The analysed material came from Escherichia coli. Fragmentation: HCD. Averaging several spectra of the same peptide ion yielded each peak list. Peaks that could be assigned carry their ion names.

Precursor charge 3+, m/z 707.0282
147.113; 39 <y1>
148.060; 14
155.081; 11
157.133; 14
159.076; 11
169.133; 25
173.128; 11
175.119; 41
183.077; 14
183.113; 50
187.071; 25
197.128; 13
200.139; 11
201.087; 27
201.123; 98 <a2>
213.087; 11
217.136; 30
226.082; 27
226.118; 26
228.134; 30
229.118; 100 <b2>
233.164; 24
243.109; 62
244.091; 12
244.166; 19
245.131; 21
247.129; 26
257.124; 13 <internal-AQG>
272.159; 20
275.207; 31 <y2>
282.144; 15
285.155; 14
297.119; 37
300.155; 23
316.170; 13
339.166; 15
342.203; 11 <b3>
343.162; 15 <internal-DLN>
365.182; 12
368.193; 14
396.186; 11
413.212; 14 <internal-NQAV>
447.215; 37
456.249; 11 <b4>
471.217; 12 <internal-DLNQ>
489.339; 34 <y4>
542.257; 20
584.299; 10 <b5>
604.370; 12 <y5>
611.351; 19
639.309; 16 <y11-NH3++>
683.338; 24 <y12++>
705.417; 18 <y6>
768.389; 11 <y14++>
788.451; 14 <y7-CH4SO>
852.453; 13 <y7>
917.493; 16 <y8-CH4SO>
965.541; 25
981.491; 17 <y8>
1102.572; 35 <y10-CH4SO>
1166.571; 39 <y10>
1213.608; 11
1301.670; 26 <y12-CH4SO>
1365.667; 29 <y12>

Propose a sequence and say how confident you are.
#1 IDLNQAVAQGQEM[Oxidation]TDTLKK (0.99)